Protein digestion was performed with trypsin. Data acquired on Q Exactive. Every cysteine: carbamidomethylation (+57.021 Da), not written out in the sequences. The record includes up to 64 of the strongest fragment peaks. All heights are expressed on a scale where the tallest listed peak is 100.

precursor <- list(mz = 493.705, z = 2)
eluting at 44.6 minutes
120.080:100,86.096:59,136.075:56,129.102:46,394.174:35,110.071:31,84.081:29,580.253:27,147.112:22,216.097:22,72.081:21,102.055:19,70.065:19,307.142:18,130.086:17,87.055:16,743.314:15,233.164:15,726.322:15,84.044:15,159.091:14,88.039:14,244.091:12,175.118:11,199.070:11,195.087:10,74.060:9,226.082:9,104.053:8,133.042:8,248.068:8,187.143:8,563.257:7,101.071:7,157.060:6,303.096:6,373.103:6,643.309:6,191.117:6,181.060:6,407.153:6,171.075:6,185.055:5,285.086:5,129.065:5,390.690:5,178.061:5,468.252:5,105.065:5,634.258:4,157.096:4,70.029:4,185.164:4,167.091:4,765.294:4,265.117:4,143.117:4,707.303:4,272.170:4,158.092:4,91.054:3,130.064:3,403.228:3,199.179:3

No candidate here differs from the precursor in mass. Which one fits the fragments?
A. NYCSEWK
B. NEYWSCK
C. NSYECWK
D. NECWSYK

Answer B: NEYWSCK. Ion types: b and y; matched: 1 for A, 7 for B, 1 for C and 3 for D.

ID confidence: very high, 99%
What each peak is: y1 at 147.11, y2 at 307.14, y3 at 394.17, y4 at 580.25, y5 at 743.31, b2 at 244.09, b3 at 407.15, y1-H2O at 129.10, y1-NH3 at 130.09, b2-H2O at 226.08, a1 at 87.06, a2 at 216.10, imm(E-H2O) at 84.04, imm(K-NH3) at 84.08, imm(E) at 102.06, imm(C(cam)) at 133.04, imm(Y) at 136.08, imm(W) at 159.09